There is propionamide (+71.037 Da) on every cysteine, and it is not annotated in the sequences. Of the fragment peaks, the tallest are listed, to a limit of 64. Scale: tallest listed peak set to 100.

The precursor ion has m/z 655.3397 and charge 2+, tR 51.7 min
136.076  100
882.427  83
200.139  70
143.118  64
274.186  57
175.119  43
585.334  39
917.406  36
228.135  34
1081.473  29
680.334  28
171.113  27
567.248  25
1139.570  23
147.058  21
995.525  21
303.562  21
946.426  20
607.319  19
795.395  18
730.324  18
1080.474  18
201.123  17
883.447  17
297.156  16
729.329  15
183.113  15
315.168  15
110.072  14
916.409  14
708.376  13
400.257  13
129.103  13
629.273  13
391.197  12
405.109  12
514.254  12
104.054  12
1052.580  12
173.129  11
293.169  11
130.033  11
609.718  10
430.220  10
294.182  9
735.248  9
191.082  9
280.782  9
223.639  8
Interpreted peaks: 143.12 a2 | 171.11 b2 | 173.13 internal SI-CO | 175.12 y1 | 183.11 internal SI-H2O | 200.14 a3 | 201.12 internal SI | 228.14 b3 | 274.19 y2 | 297.16 b4-H2O | 315.17 b4 | 607.32 y5 | 708.38 y6 | 795.40 y7 | 882.43 y8 | 995.53 y9 | 1139.57 y11
Best hit: AVGSISSTAFDVR
Confidence: high
PTMs: none | Formula: C56H92N16O20 | Mass error: -1.9 ppm | Bond coverage: 9 of 12 | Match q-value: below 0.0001 | Stretches of unproven order: A1-V2, A9-D11

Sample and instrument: The material is from Bos taurus. Experimental condition: strain: German Holstein; material: kidney cortex and medulla; medium: total mixed ration, 15% crude protein. enzyme=trypsin. For these measurements the instrument was Q Exactive HF.